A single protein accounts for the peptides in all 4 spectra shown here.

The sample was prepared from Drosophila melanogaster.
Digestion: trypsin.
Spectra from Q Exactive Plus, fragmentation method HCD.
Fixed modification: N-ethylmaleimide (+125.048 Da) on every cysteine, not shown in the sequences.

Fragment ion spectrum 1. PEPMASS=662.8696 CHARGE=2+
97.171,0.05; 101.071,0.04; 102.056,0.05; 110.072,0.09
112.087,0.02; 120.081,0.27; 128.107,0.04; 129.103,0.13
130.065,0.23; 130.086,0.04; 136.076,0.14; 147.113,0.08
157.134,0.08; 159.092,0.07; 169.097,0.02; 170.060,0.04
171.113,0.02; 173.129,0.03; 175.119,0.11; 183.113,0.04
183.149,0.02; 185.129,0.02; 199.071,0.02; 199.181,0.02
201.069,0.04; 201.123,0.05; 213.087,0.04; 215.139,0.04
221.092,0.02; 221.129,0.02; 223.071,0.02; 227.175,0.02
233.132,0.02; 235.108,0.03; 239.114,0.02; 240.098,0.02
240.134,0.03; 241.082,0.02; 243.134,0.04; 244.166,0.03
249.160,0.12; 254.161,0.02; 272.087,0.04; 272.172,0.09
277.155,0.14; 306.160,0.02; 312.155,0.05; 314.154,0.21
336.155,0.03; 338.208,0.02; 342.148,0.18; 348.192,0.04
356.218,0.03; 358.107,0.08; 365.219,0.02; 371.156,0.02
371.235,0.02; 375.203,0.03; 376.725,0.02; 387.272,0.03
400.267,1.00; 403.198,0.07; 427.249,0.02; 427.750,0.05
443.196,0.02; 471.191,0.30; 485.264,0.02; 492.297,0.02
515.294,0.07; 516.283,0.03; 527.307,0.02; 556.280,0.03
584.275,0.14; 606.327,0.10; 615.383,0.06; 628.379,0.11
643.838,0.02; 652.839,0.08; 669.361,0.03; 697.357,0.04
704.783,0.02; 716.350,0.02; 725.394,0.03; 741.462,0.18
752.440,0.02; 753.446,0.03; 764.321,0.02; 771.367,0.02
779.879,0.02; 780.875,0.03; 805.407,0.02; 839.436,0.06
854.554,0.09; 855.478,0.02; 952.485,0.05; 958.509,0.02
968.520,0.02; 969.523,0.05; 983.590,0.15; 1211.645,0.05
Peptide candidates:
1. LCELLIDPRK (firm, 99%)
Annotated peaks: {"immonium E": 102.056, "immonium R-NH3": 112.087, "y1-H2O": 129.103, "y1-NH3": 130.086, "y1": 147.113, "int(LL-CO)": 199.181, "int(DP)": 213.087, "int(EL-CO)": 215.139, "int(LL)": 227.175, "int(EL)": 243.134, "int(PR)": 254.161, "a2": 314.154, "int(ELL-H2O)": 338.208, "b2": 342.148, "int(ELL)": 356.218, "int(CE)": 358.107, "y6++": 371.235, "y3": 400.267, "a3": 443.196, "b3": 471.191, "y8++": 492.297, "y4": 515.294, "a4": 556.280, "b4": 584.275, "y9++": 606.327, "y5": 628.379, "a5": 669.361, "b5": 697.357, "y6": 741.462, "y7": 854.554, "y8": 983.590, "y9": 1211.645}

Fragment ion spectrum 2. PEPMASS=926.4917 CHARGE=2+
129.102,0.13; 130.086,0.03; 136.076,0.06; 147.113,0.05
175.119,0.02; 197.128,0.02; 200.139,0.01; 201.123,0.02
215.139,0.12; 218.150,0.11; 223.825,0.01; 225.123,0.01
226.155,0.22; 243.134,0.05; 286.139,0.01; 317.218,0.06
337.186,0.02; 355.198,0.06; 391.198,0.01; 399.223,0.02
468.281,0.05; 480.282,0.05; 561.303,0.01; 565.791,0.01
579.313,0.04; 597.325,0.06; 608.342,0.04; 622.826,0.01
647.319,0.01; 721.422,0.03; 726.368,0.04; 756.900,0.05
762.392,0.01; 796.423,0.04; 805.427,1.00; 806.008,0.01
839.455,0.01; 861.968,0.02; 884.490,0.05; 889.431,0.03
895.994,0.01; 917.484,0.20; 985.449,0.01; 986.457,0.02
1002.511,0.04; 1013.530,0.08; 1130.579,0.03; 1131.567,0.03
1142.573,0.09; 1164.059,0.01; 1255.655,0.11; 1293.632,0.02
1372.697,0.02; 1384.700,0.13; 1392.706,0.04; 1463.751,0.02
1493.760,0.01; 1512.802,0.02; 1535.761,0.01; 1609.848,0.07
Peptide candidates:
1. EIPKELEEYLQYVAK (firm, 99%)
Annotated peaks: {"y1-H2O": 129.102, "y1-NH3": 130.086, "immonium Y": 136.076, "y1": 147.113, "y2-H2O": 200.139, "y2-NH3": 201.123, "a2": 215.139, "y2": 218.150, "b2-H2O": 225.123, "int(PK)": 226.155, "b2": 243.134, "y3": 317.218, "int(PKE-H2O)": 337.186, "int(PKE)": 355.198, "int(QYV)": 391.198, "b4": 468.281, "y4": 480.282, "b5-H2O": 579.313, "b5": 597.325, "y5": 608.342, "b10++": 622.826, "y6": 721.422, "int(PKELEE)": 726.368, "y12++": 756.900, "y13-H2O++": 796.423, "y13++": 805.427, "b7": 839.455, "y14++": 861.968, "y7": 884.490, "precursor-H2O++": 917.484, "y8": 1013.530, "b9": 1131.567, "y9": 1142.573, "y10": 1255.655, "b11": 1372.697, "y11": 1384.700, "y12": 1512.802, "b12": 1535.761, "y13": 1609.848}

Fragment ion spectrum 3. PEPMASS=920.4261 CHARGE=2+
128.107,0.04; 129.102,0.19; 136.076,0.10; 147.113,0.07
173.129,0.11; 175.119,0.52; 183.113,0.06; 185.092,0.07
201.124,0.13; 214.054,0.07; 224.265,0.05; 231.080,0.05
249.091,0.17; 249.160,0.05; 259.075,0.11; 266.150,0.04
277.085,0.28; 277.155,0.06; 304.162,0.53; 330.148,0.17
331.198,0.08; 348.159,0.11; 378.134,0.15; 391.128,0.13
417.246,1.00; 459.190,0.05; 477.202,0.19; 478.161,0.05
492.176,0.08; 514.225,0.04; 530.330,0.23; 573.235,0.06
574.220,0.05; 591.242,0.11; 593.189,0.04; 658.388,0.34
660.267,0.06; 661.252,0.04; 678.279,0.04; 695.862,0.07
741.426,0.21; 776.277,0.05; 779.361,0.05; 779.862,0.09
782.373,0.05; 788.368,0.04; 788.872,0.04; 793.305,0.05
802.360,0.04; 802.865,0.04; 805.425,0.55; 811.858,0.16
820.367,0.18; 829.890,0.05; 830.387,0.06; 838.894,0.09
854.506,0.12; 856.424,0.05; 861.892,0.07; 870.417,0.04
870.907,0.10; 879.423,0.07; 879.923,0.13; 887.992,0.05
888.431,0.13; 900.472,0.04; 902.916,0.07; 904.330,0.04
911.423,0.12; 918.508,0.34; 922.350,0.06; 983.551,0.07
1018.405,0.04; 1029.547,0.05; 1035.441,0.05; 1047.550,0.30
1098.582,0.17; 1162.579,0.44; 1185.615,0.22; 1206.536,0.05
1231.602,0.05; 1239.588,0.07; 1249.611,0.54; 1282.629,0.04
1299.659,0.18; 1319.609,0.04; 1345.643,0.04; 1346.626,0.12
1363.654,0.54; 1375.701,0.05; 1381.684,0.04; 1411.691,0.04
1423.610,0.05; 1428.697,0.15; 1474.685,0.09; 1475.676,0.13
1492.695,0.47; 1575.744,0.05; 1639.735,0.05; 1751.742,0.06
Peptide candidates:
1. VTM[Oxidation]ENSDEIM[Oxidation]QILER (firm, 99%)
Annotated peaks: {"a2": 173.129, "y1": 175.119, "b2-H2O": 183.113, "b2": 201.124, "int(TM[Oxidation]-H2O)": 231.080, "int(TM[Oxidation])": 249.091, "int(M[Oxidation]E-H2O)": 259.075, "int(M[Oxidation]E)": 277.085, "y2": 304.162, "b3-H2O": 330.148, "b3": 348.159, "int(TM[Oxidation]E)": 378.134, "int(M[Oxidation]EN)": 391.128, "y3": 417.246, "b4-H2O": 459.190, "b4": 477.202, "int(M[Oxidation]ENS)": 478.161, "int(TM[Oxidation]EN)": 492.176, "y4": 530.330, "b5-H2O": 573.235, "b5-NH3": 574.220, "b5": 591.242, "y5": 658.388, "b6-H2O": 660.267, "b6-NH3": 661.252, "b6": 678.279, "y6-CH4SO": 741.426, "b7-NH3": 776.277, "y13-CH4SO++": 788.368, "y13-CH4SO++ M+1": 788.872, "b7": 793.305, "y6": 805.425, "y13-NH3++": 811.858, "y13++": 820.367, "y7-CH4SO": 854.506, "y14-H2O++": 861.892, "precursor-CH4SO++": 888.431, "b8-H2O": 904.330, "precursor-H2O++": 911.423, "y7": 918.508, "b8": 922.350, "y8-CH4SO": 983.551, "b9-NH3": 1018.405, "y8-H2O": 1029.547, "y8": 1047.550, "y9-CH4SO": 1098.582, "y9": 1162.579, "y10-CH4SO": 1185.615, "y10-H2O": 1231.602, "y10": 1249.611, "y11-CH4SO": 1299.659, "y11-H2O": 1345.643, "y11-NH3": 1346.626, "y11": 1363.654, "b12": 1423.610, "y12-CH4SO": 1428.697, "y12-H2O": 1474.685, "y12-NH3": 1475.676, "y12": 1492.695, "y13": 1639.735}

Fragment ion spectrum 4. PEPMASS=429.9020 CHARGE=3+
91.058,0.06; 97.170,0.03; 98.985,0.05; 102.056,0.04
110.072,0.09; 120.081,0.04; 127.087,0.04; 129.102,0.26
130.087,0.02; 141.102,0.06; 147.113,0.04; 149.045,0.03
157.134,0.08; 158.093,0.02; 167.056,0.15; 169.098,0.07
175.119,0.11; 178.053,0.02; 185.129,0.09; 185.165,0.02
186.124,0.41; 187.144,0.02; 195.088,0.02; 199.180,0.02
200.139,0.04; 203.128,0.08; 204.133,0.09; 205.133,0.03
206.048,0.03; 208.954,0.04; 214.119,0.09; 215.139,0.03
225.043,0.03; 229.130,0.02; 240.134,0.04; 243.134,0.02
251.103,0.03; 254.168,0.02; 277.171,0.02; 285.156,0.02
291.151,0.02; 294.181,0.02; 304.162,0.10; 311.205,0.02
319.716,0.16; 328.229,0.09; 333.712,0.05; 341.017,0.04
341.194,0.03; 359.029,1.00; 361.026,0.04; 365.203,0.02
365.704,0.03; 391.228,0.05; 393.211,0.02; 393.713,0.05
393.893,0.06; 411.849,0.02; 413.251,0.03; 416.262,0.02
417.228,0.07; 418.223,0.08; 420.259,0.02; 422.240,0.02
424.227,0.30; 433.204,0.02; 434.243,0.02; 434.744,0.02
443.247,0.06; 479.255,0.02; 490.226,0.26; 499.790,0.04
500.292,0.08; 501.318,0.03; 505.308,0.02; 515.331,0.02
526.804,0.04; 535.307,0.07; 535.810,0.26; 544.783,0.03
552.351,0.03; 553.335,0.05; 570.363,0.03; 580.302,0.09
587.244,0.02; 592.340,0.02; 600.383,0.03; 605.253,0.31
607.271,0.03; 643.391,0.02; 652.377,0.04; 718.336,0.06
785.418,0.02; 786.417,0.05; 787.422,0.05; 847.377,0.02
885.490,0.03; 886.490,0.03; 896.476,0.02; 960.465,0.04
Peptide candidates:
1. KAKLEIDGEER (firm, 99%)
Annotated peaks: {"immonium E": 102.056, "y1-NH3": 158.093, "y1": 175.119, "b2": 200.139, "b5-NH3++": 277.171, "y2": 304.162, "b3-NH3": 311.205, "b6-NH3++": 333.712, "b7-NH3++": 391.228, "precursor-NH3+++": 424.227, "y3": 433.204, "y4": 490.226, "y9++": 544.783, "b5-H2O": 552.351, "b5-NH3": 553.335, "b5": 570.363, "y10++": 580.302, "y5-H2O": 587.244, "y5": 605.253, "y6": 718.336, "y7": 847.377, "y8": 960.465}

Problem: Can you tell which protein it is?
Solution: Serine/threonine-protein phosphatase 4 regulatory subunit 2 (PPP4R2r, Q9W2U4).

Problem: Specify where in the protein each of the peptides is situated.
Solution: VTMENSDEIMQILER (2-16), EIPKELEEYLQYVAK (24-38), LCELLIDPRK (109-118), KAKLEIDGEER (212-222).

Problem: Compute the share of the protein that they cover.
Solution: The peptides include 51 of the 609 residues of the protein (8%).